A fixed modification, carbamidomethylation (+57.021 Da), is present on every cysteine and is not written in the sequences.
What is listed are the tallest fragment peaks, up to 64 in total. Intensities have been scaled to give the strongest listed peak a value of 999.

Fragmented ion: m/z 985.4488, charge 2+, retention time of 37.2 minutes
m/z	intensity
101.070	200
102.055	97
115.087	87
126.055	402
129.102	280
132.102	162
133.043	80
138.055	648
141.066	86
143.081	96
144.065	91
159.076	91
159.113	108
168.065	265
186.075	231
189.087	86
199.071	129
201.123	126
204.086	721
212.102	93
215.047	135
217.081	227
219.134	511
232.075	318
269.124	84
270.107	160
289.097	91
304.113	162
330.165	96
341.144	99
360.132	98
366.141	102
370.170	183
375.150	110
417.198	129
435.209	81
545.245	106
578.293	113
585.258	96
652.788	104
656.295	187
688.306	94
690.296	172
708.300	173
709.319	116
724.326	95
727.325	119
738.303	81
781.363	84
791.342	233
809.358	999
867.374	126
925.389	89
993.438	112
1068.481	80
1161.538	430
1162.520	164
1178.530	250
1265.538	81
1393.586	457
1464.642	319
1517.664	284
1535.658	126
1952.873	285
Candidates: {"ACQGKYTPSGQSGAAASESL": "99%"}
Mods: only the fixed ones
Elemental formula: C80H128N24O32S
Calculated mass: 1968.8847 Da
Mass error: -0.8 ppm
Explained intensity: 56%
Bonds covered: 12 of 19
Source protein: Fructose-bisphosphate aldolase A (Aldoa, P05064)
Location: 338-357
Observed mass: 1968.883 Da
Peak assignments: 132.102 is y1, 219.134 is y2, 435.209 is y4, 1161.538 is y13, 232.075 is b2, 360.132 is b3, 545.245 is b5, 708.300 is b6, 809.358 is b7, 993.438 is b9, 1178.530 is b11, 1265.538 is b12, 1464.642 is b15, 201.123 is y2-H2O, 330.165 is y3-H2O, 417.198 is y4-H2O, 690.296 is b6-H2O, 791.342 is b7-H2O, 652.788 is b13-H2O²⁺, 688.306 is b14-H2O²⁺, 724.326 is b15-NH3²⁺, 1517.664 is b16-H2O, 867.374 is b18-H2O²⁺, 781.363 is a7, 115.087 is internal AA-CO, 141.066 is internal AS-H2O, 143.081 is internal AA, 159.076 is internal AS, 189.087 is internal SE-CO, 199.071 is internal SE-H2O, 217.081 is internal SE, 289.097 is internal CQ, 304.113 is internal SES, 370.170 is internal PSGQ, 375.150 is internal ASES, 101.070 is imm. Q, 102.055 is imm. E, 133.043 is imm. C(cam)

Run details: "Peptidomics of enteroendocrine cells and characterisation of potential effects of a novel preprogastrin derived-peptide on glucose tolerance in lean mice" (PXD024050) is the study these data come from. Biological source: Mus musculus. A protease was not used on the sample before the peptides were measured. The measurements were made on Q Exactive.